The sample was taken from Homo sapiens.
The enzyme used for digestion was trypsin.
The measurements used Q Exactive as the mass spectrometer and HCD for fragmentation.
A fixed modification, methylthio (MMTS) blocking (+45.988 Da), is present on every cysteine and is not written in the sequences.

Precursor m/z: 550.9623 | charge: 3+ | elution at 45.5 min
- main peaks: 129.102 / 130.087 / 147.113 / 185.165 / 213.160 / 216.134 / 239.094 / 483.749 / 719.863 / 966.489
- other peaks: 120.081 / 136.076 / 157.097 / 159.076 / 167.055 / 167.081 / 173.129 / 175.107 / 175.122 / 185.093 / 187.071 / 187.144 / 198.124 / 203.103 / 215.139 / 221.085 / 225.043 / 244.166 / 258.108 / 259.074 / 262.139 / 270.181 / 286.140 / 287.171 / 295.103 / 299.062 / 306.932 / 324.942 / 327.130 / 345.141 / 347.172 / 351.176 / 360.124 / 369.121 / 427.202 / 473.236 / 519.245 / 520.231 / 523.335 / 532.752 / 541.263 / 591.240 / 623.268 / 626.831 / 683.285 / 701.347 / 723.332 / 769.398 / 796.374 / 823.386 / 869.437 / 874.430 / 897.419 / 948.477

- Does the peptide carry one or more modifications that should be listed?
  No modifications to list.

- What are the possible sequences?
  LVGEASKPPAPSEGSPK
P(correct): 99%

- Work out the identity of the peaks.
  129.10 → y1-H2O
130.09 → y1-NH3
147.11 → y1
157.10 → y3-H2O 2+
159.08 → internal AS
167.08 → internal PS-H2O
185.09 → internal PS
185.17 → a2
187.07 → internal GE
198.12 → internal SK-H2O
213.16 → b2
216.13 → internal SK
244.17 → y2
258.11 → internal GEA
270.18 → b3
286.14 → internal VGE
287.17 → internal ASK
345.14 → internal GEAS
351.18 → y7 2+
483.75 → y10 2+
626.83 → y13 2+
701.35 → y7
719.86 → y15 2+
769.40 → y16 2+
869.44 → y9
948.48 → y10-H2O
966.49 → y10

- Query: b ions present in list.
  b2 and b3.

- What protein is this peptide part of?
  Calmodulin-regulated spectrin-associated protein 3 (CAMSAP3, Q9P1Y5), residues 533 to 549.